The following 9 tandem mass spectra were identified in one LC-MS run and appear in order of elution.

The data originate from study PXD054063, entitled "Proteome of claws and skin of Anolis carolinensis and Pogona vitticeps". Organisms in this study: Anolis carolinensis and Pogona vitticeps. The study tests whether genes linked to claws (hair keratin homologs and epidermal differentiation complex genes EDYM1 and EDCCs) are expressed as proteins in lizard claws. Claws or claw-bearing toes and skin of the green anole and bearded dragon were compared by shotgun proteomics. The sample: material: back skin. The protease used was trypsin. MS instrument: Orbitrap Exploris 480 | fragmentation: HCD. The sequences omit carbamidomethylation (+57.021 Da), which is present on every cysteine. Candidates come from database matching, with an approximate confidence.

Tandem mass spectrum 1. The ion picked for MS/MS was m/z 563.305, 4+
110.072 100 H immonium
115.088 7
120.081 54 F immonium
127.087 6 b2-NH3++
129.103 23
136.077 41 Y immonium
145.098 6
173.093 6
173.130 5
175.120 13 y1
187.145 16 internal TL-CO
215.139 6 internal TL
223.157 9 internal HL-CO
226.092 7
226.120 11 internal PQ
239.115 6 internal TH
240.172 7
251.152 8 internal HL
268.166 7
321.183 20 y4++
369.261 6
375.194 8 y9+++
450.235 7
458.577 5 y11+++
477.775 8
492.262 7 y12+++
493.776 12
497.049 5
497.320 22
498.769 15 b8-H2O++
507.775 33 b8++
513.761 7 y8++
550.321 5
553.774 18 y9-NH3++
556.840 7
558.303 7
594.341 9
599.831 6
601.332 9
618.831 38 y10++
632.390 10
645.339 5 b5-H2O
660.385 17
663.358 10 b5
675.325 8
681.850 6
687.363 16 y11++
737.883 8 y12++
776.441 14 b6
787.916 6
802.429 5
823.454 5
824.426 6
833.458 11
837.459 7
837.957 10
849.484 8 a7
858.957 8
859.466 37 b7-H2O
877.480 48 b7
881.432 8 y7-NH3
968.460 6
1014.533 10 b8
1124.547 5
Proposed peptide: IREYTLTHLPQGAEYRFR [90%]

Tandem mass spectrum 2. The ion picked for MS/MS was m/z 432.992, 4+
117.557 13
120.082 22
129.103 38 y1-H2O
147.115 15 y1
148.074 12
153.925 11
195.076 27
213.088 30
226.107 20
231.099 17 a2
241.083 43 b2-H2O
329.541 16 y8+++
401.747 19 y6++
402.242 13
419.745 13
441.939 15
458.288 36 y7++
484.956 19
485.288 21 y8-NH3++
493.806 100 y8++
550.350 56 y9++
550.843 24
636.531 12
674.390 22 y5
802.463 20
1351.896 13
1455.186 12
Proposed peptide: EEEELLALKERIEK [90%]

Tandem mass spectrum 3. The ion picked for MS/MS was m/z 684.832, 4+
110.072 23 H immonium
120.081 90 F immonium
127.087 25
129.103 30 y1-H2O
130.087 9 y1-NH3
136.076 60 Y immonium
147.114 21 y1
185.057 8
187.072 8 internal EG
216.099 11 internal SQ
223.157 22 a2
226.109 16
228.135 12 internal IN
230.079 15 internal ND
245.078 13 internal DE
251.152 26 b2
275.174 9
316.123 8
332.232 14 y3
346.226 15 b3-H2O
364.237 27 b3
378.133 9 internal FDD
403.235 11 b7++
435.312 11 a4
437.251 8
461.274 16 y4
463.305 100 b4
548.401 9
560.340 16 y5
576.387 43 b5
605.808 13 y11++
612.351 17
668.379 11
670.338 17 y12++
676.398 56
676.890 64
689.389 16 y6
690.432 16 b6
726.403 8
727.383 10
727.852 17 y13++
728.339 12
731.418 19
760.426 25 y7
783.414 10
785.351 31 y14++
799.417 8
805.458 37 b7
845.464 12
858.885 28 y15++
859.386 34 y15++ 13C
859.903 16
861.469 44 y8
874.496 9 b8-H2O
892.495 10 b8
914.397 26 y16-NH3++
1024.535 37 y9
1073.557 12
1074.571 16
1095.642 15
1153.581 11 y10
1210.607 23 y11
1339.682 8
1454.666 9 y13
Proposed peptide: HILVINDSQFDDEGEYTAEVEGKK [99%]

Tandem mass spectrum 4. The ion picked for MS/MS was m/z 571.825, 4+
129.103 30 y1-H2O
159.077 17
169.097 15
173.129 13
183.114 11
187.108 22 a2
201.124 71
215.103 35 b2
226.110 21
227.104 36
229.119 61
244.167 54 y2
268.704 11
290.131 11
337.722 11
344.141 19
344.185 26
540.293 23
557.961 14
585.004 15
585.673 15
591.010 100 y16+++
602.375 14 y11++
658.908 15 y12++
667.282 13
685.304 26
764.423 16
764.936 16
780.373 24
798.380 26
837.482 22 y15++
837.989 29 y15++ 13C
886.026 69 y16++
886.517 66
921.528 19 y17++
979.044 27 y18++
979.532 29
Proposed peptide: VDIDAPDLELHGPEGKLKLPK [90%]

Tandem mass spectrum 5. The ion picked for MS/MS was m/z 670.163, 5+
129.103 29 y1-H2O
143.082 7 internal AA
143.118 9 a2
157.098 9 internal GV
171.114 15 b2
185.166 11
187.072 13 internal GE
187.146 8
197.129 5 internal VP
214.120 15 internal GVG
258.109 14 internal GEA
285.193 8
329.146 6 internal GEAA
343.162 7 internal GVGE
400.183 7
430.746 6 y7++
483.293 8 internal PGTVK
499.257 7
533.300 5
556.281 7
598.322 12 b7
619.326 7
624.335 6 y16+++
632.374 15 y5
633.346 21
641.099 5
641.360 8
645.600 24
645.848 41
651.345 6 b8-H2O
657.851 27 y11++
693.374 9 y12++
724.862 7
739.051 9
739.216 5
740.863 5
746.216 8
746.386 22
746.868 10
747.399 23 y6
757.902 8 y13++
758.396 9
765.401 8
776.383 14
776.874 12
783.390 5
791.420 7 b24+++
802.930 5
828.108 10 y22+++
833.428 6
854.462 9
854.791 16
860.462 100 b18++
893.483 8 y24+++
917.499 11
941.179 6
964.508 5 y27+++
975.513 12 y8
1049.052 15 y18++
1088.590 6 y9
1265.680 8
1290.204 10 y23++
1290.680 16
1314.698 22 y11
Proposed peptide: IGVGEAAAVPGTVKPEDKLEAPELDIDSELRK [99%]

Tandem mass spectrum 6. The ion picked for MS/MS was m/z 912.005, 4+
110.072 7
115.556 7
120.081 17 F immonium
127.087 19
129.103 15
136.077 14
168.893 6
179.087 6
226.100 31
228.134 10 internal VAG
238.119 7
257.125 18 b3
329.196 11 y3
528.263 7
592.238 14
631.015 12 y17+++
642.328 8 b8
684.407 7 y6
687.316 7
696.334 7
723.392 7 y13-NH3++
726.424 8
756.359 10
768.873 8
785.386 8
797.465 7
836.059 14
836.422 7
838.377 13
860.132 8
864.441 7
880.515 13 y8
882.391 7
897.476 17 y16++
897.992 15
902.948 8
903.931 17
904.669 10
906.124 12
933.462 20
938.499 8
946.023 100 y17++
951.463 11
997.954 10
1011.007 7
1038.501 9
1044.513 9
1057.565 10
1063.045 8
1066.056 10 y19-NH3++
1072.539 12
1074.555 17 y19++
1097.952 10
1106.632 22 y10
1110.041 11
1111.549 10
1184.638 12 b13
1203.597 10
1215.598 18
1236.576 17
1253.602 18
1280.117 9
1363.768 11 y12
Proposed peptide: AANVAGSAETKAILTVQEPPSFVKEPEPVEILPGR [90%]

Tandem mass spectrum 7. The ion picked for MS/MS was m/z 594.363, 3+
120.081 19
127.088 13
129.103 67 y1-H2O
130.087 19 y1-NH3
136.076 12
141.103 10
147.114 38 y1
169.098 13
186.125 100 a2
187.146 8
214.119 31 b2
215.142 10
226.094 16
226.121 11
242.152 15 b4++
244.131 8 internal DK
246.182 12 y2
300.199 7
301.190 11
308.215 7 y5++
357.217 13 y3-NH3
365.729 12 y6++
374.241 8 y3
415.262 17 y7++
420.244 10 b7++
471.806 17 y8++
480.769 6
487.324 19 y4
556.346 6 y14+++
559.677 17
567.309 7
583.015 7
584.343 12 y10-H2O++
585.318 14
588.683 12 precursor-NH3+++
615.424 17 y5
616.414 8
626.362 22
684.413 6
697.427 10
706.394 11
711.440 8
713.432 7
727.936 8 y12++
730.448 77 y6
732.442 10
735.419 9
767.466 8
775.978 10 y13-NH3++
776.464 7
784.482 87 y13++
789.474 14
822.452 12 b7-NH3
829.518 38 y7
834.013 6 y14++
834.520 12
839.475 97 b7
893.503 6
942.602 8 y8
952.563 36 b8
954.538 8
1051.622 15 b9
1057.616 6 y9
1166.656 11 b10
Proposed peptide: NVLRLQDLVDKLQVK [99%]

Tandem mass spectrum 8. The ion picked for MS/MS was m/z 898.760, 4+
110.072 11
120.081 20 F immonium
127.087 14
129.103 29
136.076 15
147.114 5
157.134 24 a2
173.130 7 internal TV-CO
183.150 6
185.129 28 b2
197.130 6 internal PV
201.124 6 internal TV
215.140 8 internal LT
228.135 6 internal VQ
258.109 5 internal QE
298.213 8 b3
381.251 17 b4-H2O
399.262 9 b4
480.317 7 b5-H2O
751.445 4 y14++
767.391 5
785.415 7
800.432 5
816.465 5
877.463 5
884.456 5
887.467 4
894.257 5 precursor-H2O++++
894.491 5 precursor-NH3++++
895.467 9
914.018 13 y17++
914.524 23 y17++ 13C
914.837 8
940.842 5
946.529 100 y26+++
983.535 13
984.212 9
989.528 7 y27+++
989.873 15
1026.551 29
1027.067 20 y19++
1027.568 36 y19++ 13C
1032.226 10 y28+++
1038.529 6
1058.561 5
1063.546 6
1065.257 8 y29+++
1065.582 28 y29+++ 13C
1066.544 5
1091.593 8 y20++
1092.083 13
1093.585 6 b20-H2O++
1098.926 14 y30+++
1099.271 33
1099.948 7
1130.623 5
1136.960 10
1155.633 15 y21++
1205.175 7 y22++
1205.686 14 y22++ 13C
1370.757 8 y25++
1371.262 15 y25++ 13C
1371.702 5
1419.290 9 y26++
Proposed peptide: AILTVQEPPSFVKEPEPVEILPGRSVTFSAVVR [90%]

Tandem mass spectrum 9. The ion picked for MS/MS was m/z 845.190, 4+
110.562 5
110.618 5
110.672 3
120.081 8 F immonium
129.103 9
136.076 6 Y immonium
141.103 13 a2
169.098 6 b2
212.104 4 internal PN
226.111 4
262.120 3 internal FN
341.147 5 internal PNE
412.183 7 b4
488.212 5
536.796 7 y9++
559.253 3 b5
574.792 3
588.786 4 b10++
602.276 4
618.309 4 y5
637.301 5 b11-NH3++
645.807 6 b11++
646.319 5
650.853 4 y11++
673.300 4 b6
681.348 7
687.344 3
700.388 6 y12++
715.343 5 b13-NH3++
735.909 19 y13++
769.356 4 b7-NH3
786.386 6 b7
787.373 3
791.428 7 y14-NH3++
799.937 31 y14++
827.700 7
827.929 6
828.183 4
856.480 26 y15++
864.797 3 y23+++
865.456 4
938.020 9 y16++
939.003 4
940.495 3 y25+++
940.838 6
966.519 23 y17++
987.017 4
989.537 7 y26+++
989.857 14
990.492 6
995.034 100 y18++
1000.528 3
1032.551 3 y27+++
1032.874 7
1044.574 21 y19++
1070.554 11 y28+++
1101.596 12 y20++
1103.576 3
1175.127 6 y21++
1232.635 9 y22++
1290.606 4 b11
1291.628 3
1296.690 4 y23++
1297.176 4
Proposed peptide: APNEFNLKDFNVGGYIQAVLDRNLAENISR [99%]